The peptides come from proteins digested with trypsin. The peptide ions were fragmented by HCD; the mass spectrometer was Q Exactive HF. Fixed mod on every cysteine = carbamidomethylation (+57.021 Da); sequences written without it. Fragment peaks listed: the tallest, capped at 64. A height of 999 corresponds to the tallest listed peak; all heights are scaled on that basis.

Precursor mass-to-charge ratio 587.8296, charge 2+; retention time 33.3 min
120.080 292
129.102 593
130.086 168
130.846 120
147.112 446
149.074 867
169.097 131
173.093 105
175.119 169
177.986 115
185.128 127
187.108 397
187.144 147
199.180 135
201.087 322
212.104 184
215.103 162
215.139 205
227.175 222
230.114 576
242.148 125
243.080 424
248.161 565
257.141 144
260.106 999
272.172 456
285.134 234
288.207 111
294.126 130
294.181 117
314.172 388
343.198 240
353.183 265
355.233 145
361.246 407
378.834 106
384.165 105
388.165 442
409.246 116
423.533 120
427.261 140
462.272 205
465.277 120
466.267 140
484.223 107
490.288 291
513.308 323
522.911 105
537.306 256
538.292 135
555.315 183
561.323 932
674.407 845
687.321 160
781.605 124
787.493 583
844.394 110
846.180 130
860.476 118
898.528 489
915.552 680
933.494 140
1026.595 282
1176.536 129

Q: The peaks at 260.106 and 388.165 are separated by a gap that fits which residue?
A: The step is 128.059; glutamine (Q) has residue mass 128.059 and matches it.

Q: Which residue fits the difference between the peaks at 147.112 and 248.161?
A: That is a gap of 101.049, so it matches threonine (T) (residue mass 101.048).

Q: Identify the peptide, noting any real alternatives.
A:
- MQQLIAEITK	99%

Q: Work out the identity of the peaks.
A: [(129.102, "y1-H2O"), (130.086, "y1-NH3"), (147.112, "y1"), (173.093, "AE-CO internal"), (185.128, "IA internal"), (187.144, "IT-CO internal"), (199.180, "LI-CO internal"), (201.087, "AE internal"), (215.139, "IT internal"), (227.175, "LI internal"), (242.148, "QL internal"), (243.080, "b2-NH3"), (248.161, "y2"), (260.106, "b2"), (314.172, "IAE internal"), (355.233, "QLI internal"), (361.246, "y3"), (388.165, "b3"), (484.223, "b4-NH3"), (490.288, "y4"), (513.308, "y9-H2O(2+)"), (561.323, "y5"), (674.407, "y6"), (787.493, "y7"), (898.528, "y8-NH3"), (915.552, "y8")]

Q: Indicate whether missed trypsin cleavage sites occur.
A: No missed cleavages.

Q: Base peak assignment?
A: The ion at m/z 260.106 is b2, corresponding to the first 2 residues (MQ), charge 1+.

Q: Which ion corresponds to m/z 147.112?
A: Ion y1 is the peak at m/z 147.112: the last residue (K), charge 1+.

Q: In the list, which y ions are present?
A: y1, y2, y3, y4, y5, y6, y7 and y8.